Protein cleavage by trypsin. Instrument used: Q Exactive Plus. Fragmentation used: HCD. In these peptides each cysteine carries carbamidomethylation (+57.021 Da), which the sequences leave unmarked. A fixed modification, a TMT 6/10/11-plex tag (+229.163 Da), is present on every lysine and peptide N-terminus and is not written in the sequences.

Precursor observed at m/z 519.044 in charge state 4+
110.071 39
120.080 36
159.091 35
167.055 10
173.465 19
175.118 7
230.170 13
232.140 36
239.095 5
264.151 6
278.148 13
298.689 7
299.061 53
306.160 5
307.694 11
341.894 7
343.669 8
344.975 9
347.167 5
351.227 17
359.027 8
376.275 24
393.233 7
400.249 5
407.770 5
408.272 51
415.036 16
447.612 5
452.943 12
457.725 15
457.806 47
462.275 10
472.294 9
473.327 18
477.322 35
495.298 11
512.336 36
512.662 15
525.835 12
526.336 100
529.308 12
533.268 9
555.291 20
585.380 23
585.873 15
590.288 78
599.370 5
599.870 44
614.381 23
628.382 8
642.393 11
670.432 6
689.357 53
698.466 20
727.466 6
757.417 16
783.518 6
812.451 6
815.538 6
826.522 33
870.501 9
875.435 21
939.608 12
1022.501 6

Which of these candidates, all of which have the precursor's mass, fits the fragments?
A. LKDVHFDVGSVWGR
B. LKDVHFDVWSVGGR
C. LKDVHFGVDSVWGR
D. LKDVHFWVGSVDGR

Option D. Matched ions (b and y): 11 for A, 11 for B, 12 for C and 17 for D.

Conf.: very strong
Peak annotations: 526.336 -> b5²⁺, 590.288 -> y6, 689.357 -> y7, 408.272 -> b3²⁺, 457.806 -> b4²⁺, 599.870 -> b6²⁺, 110.071 -> H immonium, 120.080 -> F immonium, 232.140 -> y2, 159.091 -> W immonium, 875.435 -> y8, 351.227 -> b5³⁺, 230.170 -> cleaved tag, 495.298 -> b8³⁺, 462.275 -> b7³⁺, 533.268 -> y5, 175.118 -> y1, 815.538 -> b3, 1022.501 -> y9, 347.167 -> y3, 400.249 -> b6³⁺
Looks chimeric with: LEILQIHTK [z=3] - 376.275 -> y1, 472.294 -> b2, 477.322 -> y2, 585.380 -> b3, 614.381 -> y3, 698.466 -> b4, 727.466 -> y4, 826.522 -> b5, 939.608 -> b6